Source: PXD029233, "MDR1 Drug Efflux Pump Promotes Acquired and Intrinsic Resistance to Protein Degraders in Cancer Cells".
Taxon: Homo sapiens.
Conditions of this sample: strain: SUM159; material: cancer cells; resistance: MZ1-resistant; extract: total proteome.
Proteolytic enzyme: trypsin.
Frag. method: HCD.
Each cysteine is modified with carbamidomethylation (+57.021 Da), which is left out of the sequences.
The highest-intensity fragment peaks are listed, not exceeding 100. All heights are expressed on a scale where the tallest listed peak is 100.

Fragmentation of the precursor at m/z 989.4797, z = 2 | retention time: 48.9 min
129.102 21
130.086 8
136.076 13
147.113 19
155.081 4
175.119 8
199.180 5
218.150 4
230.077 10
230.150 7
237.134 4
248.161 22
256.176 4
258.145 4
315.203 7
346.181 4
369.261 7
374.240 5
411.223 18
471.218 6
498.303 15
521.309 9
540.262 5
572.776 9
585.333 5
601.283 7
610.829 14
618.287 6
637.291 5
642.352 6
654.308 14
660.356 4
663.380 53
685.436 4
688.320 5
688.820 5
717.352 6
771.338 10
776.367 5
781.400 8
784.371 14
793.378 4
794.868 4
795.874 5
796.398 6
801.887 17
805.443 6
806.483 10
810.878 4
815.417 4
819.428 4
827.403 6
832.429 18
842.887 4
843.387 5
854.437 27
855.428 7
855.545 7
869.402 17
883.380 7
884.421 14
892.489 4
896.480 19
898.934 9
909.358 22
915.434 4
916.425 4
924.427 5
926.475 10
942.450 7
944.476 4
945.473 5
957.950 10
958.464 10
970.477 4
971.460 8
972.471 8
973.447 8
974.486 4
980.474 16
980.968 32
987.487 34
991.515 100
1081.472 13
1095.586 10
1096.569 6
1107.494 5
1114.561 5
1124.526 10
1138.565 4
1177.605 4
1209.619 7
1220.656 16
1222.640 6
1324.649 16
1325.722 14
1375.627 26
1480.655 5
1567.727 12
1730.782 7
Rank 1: RVIESGPDQLNDNEYTK 0.99
Modifications: none; Elemental formula: C83H132N24O32; Monoisotopic mass: 1976.9439 Da; Error: +0.5 ppm; Taxon: Homo sapiens; Observed mass: 1976.945 Da; Residues the ladder does not order: R1-V2, P7-D8, Q9-L10
What each peak is: y1-H2O (129.102), y1-NH3 (130.086), immonium Y (136.076), y1 (147.113), y2-H2O (230.150), y2 (248.161), b2 (256.176), b3 (369.261), y3 (411.223), int(DQLN) (471.218), b4 (498.303), y4 (540.262), b5 (585.333), b6 (642.352), y5 (654.308), b14^2 (784.371), b8 (854.437), y7 (883.380), b16^2 (916.425), parent-H2O^2 (980.474), parent-NH3^2 (980.968), b10 (1095.586), y9-NH3 (1107.494), y9 (1124.526), b11 (1209.619), b12 (1324.649), y13 (1480.655), b14 (1567.727), b15 (1730.782)